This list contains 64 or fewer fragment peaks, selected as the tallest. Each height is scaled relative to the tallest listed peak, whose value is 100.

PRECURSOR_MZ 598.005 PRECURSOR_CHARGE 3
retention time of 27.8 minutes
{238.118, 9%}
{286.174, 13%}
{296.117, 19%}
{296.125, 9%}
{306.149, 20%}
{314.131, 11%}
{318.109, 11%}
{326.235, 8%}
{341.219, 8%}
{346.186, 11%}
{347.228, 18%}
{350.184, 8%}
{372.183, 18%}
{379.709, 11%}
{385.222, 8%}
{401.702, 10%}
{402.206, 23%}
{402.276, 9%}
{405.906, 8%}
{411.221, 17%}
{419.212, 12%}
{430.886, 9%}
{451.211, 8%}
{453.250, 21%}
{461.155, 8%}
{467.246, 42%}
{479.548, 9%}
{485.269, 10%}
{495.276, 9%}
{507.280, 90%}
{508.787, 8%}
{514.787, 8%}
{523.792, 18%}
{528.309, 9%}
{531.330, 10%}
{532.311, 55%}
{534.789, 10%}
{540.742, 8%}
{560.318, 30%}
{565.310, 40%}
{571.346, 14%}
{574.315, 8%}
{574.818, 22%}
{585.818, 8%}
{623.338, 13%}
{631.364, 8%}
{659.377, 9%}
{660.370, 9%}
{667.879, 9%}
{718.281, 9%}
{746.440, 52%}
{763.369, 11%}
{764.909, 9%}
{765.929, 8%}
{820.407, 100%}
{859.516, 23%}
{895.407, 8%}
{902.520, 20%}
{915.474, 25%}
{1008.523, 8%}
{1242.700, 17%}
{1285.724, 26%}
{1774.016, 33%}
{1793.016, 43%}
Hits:
1. RVNHPSEILTIGQTVK (99%)
Modified residues: none; Share of listed intensity explained: 48%; Bonds covered: 9 of 15; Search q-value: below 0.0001; Protein: 30S ribosomal protein S1 (rpsA, Q57FY6); Residues: 233-248; Taxon: Brucella abortus; Precursor neutral mass: 1790.993 Da; Stretches of unproven order: R1-H4, P5-S6, T14-K16
Interpreted peaks:
{238.118, 9%} (unknown)
{286.174, 13%} (unknown)
{296.117, 19%} (unknown)
{296.125, 9%} (unknown)
{306.149, 20%} (unknown)
{314.131, 11%} (unknown)
{318.109, 11%} (unknown)
{326.235, 8%} (unknown)
{341.219, 8%} (unknown)
{346.186, 11%} (b6++)
{347.228, 18%} (y3)
{350.184, 8%} (unknown)
{372.183, 18%} (unknown)
{379.709, 11%} (unknown)
{385.222, 8%} (unknown)
{401.702, 10%} (b7-H2O++)
{402.206, 23%} (unknown)
{402.276, 9%} (unknown)
{405.906, 8%} (unknown)
{411.221, 17%} (unknown)
{419.212, 12%} (unknown)
{430.886, 9%} (unknown)
{451.211, 8%} (unknown)
{453.250, 21%} (unknown)
{461.155, 8%} (unknown)
{467.246, 42%} (b8++)
{479.548, 9%} (unknown)
{485.269, 10%} (unknown)
{495.276, 9%} (unknown)
{507.280, 90%} (b4)
{508.787, 8%} (unknown)
{514.787, 8%} (b9-H2O++)
{523.792, 18%} (b9++)
{528.309, 9%} (unknown)
{531.330, 10%} (unknown)
{532.311, 55%} (y5)
{534.789, 10%} (unknown)
{540.742, 8%} (unknown)
{560.318, 30%} (unknown)
{565.310, 40%} (b10-H2O++)
{571.346, 14%} (unknown)
{574.315, 8%} (b10++)
{574.818, 22%} (unknown)
{585.818, 8%} (unknown)
{623.338, 13%} (unknown)
{631.364, 8%} (unknown)
{659.377, 9%} (b12++)
{660.370, 9%} (unknown)
{667.879, 9%} (unknown)
{718.281, 9%} (unknown)
{746.440, 52%} (y7)
{763.369, 11%} (unknown)
{764.909, 9%} (b14-H2O++)
{765.929, 8%} (unknown)
{820.407, 100%} (b7)
{859.516, 23%} (y8)
{895.407, 8%} (unknown)
{902.520, 20%} (unknown)
{915.474, 25%} (b8-H2O)
{1008.523, 8%} (unknown)
{1242.700, 17%} (b11-H2O)
{1285.724, 26%} (y12)
{1774.016, 33%} (unknown)
{1793.016, 43%} (unknown)

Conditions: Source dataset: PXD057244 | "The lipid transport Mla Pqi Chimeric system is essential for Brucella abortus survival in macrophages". The sample was obtained from Brucella abortus. Enzymatic digestion was performed using trypsin. The instrument in this experiment was timsTOF Pro.